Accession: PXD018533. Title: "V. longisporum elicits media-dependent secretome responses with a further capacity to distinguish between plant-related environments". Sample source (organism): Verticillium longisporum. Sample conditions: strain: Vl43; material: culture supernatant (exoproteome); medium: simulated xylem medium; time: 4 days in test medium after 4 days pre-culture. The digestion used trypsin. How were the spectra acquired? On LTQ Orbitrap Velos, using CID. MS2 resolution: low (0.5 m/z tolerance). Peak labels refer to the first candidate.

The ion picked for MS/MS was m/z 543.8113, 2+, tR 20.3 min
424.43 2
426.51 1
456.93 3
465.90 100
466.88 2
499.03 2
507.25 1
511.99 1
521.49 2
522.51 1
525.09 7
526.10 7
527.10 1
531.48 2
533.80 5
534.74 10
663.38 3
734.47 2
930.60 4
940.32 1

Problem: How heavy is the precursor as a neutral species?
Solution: 1085.608 Da, which is the difference m/z − 1.00728 multiplied by 2.

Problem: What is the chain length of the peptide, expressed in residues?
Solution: The peptide has 11 residues.

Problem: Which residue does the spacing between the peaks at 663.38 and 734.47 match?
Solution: The interval measures 71.09 and matches alanine (A), residue mass 71.04.

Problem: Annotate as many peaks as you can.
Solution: 663.38 y6, 734.47 y7 +A, 930.60 y9 +PV, 465.90 y9^2, 525.09 b6, 456.93 y9-H2O^2, 534.74 parent-H2O^2

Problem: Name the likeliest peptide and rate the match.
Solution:
1) GVPVATNTVTK (confident, 99%)

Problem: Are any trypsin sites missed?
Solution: It has none.

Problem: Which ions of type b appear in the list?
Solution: b6.